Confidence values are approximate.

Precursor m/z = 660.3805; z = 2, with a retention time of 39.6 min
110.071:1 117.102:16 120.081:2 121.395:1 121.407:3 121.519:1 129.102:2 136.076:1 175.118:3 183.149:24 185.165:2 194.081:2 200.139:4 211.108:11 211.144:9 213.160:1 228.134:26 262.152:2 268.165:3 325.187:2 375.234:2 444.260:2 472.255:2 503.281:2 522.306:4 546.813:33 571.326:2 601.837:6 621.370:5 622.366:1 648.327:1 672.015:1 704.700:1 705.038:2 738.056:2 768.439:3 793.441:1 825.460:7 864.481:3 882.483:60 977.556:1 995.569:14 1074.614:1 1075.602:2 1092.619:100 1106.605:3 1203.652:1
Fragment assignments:
  175.118 y1 +R
  262.152 y2 +S
  375.234 y3 +L
  522.306 y4 +F
  621.370 y5 +V
  768.439 y6 +F
  825.460 y7 +G
  882.483 y8 +G
  995.569 y9 +I
  1092.619 y10 +P
  546.813 y10(2+)
  228.134 b2 +VQ
  325.187 b3 +P
  977.556 y9-H2O
  1074.614 y10-H2O
  1075.602 y10-NH3
  1203.652 y11-NH3
  601.837 y11-H2O(2+)
  211.108 b2-NH3
  200.139 a2
  183.149 PI-CO internal
  211.144 PI internal
  268.165 PIG internal
  472.255 PIGGF internal
  571.326 PIGGFV internal
  120.081 F immonium
Top candidate: VQPIGGFVFLSR
Certainty: 99%
Mods: none | Molecular formula: C63H98N16O15 | Precursor mass error: +5.1 ppm | Matched intensity: 87% | Backbone bonds with an ion: 10 of 11 | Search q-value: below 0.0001 | Precursor neutral mass: 1318.746 Da | Order not shown by the fragments: V1-Q2

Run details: Taxonomy: Akkermansia muciniphila ATCC BAA-835. Recorded for this sample: strain: MucT (ATCC BAA-835); material: cells; medium: basal medium; treatment: vehicle control; time: 12 h. Digest: trypsin. Run on Orbitrap Exploris 480, fragmented with HCD.